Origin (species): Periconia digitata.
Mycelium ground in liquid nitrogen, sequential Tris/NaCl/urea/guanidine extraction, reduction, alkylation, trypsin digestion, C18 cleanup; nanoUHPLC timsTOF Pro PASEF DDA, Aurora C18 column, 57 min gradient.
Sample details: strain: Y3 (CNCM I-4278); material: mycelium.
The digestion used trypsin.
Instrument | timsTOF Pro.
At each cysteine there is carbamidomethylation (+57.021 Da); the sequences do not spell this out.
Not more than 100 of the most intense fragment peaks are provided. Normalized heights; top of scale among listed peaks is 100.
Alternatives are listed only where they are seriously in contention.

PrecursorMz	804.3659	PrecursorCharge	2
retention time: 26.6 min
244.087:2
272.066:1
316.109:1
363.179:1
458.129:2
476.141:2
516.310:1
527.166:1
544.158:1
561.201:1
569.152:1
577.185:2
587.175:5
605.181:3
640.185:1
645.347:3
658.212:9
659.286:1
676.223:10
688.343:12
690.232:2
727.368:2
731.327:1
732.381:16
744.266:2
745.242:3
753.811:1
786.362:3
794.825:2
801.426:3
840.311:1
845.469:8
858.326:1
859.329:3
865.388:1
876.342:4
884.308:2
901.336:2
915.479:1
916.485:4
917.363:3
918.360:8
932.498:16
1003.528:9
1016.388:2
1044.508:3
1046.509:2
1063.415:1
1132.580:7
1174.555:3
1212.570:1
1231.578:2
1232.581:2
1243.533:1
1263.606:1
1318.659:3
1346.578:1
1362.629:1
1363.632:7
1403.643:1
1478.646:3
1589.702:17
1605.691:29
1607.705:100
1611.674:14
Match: ECGEEASLSEELVR (high, 99%)
PTMs: only the fixed ones
Formula: C64H106N18O28S
Precursor error: +1.7 ppm
Explained intensity: 59%
Cleavages seen: 9 of 13
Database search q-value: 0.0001
Protein: Nudix hydrolase domain-containing protein (PDIGIT_LOCUS1832, A0A9W4U4C7)
Observed mass: 1606.717 Da
Peak identities:
m/z 516.310: y4
m/z 645.347: y5
m/z 732.381: y6
m/z 845.469: y7
m/z 932.498: y8
m/z 1003.528: y9
m/z 1132.580: y10
m/z 1318.659: y12
m/z 1478.646: y13
m/z 476.141: b4
m/z 605.181: b5
m/z 676.223: b6
m/z 876.342: b8
m/z 915.479: y8-NH3
m/z 731.327: y13-NH3++
m/z 272.066: b2-H2O
m/z 458.129: b4-H2O
m/z 587.175: b5-H2O
m/z 658.212: b6-H2O
m/z 745.242: b7-H2O
m/z 858.326: b8-H2O
m/z 577.185: a5
m/z 1607.705: prec
m/z 316.109: GEE internal
Further peaks fit a co-eluting peptide: DQMGEENLPDISEK [z=2] - y6 688.343, b6 690.232, y7 801.426, b8 917.363, y9 1044.508